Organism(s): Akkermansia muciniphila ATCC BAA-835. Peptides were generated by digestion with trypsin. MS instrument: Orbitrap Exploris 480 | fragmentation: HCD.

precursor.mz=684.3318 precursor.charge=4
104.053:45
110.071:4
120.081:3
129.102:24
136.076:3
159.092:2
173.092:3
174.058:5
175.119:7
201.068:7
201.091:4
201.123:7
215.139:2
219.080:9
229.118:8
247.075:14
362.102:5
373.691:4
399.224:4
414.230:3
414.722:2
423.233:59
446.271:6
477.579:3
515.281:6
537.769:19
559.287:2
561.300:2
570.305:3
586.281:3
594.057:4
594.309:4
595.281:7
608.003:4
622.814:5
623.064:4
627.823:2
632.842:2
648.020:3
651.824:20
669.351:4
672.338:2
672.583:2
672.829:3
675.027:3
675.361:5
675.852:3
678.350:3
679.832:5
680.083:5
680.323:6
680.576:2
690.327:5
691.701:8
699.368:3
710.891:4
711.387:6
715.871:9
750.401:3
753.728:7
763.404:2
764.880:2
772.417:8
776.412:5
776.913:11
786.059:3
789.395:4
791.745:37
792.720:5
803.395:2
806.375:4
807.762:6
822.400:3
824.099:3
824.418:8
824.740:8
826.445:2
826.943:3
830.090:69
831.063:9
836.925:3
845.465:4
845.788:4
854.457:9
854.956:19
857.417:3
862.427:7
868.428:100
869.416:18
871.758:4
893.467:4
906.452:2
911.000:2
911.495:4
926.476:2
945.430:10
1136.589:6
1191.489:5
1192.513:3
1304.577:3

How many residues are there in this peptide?
Peptide length = 23 residues.

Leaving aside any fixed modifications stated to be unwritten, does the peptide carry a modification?
None to report.

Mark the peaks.
175.119 → y1 +R
446.271 → y4 +AVT
561.300 → y5 +D
845.465 → y7 +QR
423.233 → y7^2
537.769 → y9^2 +ND
595.281 → y10^2 +D
651.824 → y11^2 +L
715.871 → y12^2 +K
477.579 → y12^3
772.417 → y13^2 +I
515.281 → y13^3
648.020 → y16^3 +RLE
691.701 → y17^3 +M
753.728 → y18^3 +W
791.745 → y20^3 +GG
594.057 → y20^4
830.090 → y21^3 +D
622.814 → y21^4
868.428 → y22^3 +D
247.075 → b2 +MD
362.102 → b3 +D
1191.489 → b10
1304.577 → b11 +I
945.430 → b16^2
414.230 → y7-18^2
414.722 → y7-17^2
586.281 → y10-18^2
763.404 → y13-18^2
219.080 → a2
679.832 → parent-18^4
201.123 → int VT
104.053 → imm(M)
159.092 → imm(W)
594.309 → y20^4 isotope
623.064 → y21^4 isotope
680.083 → parent-18^4 isotope

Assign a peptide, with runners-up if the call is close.
MDDGGWMRLEIKLDNDQRDAVTR (confident)
Another precursor seems to contribute: DLIGVMGVKPIHVMSPAER, charge 3, m/z 683.71; its peaks: b2 229.118, b4 399.224, y5 559.287, y6 690.327, y7 789.395, y10 1136.589